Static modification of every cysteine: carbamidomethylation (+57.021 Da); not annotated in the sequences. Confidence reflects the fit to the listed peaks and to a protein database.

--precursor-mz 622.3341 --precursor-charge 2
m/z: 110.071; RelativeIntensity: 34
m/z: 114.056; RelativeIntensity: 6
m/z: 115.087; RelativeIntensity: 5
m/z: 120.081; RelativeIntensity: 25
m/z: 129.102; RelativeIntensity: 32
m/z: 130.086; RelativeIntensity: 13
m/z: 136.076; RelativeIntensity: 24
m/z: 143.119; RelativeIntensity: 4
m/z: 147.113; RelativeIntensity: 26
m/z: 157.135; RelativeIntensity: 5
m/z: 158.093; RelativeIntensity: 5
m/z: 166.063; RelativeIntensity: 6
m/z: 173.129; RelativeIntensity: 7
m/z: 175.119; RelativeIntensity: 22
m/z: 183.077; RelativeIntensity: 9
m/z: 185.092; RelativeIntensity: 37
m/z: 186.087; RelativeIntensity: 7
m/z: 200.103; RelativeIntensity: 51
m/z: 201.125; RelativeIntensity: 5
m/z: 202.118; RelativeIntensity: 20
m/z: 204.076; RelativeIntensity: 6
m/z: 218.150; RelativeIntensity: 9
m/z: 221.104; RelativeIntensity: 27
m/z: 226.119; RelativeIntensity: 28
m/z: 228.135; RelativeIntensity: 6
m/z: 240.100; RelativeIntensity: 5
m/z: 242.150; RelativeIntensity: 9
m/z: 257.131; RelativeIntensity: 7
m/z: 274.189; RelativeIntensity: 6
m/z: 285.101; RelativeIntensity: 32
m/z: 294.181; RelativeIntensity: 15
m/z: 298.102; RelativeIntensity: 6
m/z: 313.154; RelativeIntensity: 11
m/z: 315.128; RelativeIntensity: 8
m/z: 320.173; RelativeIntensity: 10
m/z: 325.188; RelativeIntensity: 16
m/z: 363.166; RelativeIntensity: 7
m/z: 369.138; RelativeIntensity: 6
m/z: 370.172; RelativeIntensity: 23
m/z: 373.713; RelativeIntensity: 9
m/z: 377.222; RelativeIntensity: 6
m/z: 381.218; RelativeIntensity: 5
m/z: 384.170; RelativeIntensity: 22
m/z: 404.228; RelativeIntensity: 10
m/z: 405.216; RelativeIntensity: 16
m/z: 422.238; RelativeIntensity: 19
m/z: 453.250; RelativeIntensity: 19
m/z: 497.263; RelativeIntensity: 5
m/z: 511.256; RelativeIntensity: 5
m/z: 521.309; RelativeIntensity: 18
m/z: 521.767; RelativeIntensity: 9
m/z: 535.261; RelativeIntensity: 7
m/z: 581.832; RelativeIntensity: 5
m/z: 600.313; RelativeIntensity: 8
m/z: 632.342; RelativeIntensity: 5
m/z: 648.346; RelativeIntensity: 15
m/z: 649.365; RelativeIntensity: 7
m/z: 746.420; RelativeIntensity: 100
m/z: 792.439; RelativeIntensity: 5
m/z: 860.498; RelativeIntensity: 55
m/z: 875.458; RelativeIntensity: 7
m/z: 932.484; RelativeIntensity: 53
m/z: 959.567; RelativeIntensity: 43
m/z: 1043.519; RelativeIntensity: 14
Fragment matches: y1 +R = 175.119; y4 +SSW = 535.261; y5 +L = 648.346; y7 +LV = 860.498; y8 +V = 959.567; b2 +M(+15.99)H = 285.101; b3 +V = 384.170; y1-NH3 = 158.093; y7-NH3++ = 422.238; b2-CH4SO = 221.104; b3-CH4SO = 320.173; immonium H = 110.071
Ranked matches:
#1 M(+15.99)HVLVLSSWR [0.99]
PTMs: oxidation on M1; Formula: C56H90N16O14S; Calculated monoisotopic mass: 1242.6543 Da; Bond coverage: 5 of 9; Species: Homo sapiens; Order taken from the database: M1-H2, L4-V5, S7-W9

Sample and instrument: The analysed material came from Homo sapiens. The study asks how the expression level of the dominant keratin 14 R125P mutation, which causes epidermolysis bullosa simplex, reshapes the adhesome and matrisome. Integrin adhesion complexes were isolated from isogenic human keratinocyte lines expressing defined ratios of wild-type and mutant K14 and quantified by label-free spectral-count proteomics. Sample details: material: integrin adhesion complexes from keratinocytes; time: 72 h culture; extract: DTBP-crosslinked integrin adhesion complex isolation, in-gel trypsin digestion. Enzyme used for proteolysis: trypsin. MS/MS acquired on Q Exactive HF.